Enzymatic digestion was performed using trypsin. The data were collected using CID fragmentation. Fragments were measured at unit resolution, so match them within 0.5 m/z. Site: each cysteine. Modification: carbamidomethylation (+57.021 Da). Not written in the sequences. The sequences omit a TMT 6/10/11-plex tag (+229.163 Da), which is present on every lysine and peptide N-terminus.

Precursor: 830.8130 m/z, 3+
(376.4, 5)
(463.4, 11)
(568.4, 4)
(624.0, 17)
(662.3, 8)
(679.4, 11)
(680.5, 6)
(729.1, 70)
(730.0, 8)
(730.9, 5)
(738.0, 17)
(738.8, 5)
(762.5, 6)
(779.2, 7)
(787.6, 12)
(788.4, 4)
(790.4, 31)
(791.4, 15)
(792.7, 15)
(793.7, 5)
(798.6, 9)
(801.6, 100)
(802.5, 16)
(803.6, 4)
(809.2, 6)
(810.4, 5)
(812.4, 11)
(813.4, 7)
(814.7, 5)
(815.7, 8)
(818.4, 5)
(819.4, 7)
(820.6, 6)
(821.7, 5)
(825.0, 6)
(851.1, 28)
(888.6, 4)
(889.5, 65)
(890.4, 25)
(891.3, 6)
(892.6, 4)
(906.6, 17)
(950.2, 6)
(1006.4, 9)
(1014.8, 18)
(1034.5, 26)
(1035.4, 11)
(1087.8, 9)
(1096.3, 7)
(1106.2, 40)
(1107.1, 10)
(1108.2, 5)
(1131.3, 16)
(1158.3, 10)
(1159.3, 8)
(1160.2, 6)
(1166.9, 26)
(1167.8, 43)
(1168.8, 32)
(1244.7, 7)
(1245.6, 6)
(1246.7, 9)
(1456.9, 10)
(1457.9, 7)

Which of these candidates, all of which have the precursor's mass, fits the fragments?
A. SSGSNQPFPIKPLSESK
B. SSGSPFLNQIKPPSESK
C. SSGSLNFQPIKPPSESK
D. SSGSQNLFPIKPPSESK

Best fit: A
Count of matched b and y ions: 21 for A, 10 for B, 8 for C and 10 for D.

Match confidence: secure, 99%
Fragment matches: y1 376.4; y2 463.4; y7++ 624.0; b5 662.3; y4 679.4; y9++ 729.1; b6 790.4; b6 iso1 791.4; b11++ 801.6; y11++ 851.1; y6 889.5; y6 iso1 890.4; b13++ 906.6; b14++ 950.2; b15++ 1014.8; b8 1034.5; b8 iso1 1035.4; y16++ 1087.8; b10 1244.7; b10 iso1 1245.6; y7 1246.7; y9 1456.9; y9 iso1 1457.9